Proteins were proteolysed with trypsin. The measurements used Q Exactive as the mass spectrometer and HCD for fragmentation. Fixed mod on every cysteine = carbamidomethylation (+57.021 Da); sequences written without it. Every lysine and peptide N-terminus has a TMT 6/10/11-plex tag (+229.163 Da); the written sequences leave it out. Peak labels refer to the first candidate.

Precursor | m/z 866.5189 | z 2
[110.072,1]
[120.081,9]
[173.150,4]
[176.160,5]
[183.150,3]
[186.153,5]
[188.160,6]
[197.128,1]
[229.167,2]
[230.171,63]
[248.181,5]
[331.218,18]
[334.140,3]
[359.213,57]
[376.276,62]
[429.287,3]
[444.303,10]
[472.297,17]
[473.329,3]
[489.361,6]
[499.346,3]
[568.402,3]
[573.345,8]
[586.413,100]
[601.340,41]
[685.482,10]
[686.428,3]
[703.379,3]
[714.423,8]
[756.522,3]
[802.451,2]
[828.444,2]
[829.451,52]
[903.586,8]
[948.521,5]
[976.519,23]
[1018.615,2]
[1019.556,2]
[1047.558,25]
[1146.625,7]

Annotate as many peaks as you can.
376.276 y1, 489.361 y2, 586.413 y3, 685.482 y4, 756.522 y5, 903.586 y6, 1018.615 y7, 359.213 b1, 472.297 b2, 601.340 b3, 714.423 b4, 829.451 b5, 976.519 b6, 1047.558 b7, 1146.625 b8, 568.402 y3-H2O, 331.218 a1, 444.303 a2, 573.345 a3, 686.428 a4, 948.521 a6, 1019.556 a7, 197.128 int. VP, 334.140 int. DFA, 120.081 imm F, 230.171 tag ion

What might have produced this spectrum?
EIELDFAVPLK (confidence 99%)

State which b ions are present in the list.
b1, b2, b3, b4, b5, b6, b7 and b8.